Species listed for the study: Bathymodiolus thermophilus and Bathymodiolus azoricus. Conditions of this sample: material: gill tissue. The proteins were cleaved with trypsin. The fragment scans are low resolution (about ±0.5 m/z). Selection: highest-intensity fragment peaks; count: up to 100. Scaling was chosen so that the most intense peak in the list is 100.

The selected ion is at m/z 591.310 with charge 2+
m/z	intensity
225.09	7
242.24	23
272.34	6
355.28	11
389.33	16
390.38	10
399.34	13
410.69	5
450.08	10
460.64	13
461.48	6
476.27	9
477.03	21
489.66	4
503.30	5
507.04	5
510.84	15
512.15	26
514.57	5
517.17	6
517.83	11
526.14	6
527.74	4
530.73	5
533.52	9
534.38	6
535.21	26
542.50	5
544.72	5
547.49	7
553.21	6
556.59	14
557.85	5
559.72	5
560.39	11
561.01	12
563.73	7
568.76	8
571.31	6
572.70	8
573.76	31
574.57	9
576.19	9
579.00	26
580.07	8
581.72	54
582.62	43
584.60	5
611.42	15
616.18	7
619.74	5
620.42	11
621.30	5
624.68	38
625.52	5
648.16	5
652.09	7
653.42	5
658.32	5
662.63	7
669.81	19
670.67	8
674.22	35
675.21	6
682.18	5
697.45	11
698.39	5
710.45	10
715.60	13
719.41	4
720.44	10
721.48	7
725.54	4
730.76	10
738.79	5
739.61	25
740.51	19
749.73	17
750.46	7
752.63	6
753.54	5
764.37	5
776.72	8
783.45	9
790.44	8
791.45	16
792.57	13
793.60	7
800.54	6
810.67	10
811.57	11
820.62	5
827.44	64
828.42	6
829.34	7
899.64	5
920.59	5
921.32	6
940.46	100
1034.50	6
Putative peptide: LQISEVLNHE (prob. 99%)
Modified residues: none
Chemical formula: C51H84N14O18
Intensity explained: 24%
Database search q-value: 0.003
Ion assignments: 940.46 -> y8, 827.44 -> y7, 512.15 -> y4, 242.24 -> b2, 611.42 -> y5, 399.34 -> y3, 355.28 -> b3, 783.45 -> b7, 225.09 -> b2-NH3, 571.31 -> b5, 828.42 -> y7 M+1, 1034.50 -> b9, 653.42 -> b6-NH3